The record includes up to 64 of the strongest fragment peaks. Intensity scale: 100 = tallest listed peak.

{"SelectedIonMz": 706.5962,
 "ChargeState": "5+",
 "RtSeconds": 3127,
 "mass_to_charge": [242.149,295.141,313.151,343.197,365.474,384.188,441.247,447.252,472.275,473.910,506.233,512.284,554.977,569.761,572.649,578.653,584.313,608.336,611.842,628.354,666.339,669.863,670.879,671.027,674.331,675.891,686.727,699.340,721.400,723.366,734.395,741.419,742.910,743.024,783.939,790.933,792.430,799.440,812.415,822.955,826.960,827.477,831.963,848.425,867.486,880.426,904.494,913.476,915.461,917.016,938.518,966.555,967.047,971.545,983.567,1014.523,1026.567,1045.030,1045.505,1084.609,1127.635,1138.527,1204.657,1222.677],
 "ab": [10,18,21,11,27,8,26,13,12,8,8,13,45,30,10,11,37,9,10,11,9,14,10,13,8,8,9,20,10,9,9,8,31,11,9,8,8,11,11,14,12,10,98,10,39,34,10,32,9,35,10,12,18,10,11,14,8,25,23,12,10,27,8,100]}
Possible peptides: unknown
Neutral mass: 3527.945 Da

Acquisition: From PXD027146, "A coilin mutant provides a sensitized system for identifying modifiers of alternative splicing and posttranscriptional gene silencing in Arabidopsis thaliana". In terms of species, the sample is from Arabidopsis thaliana. Experimental condition: strain: Col-0; material: seedlings; time: 2 weeks old. The protease used was trypsin. Acquisition details: instrument Q Exactive, fragmentation HCD.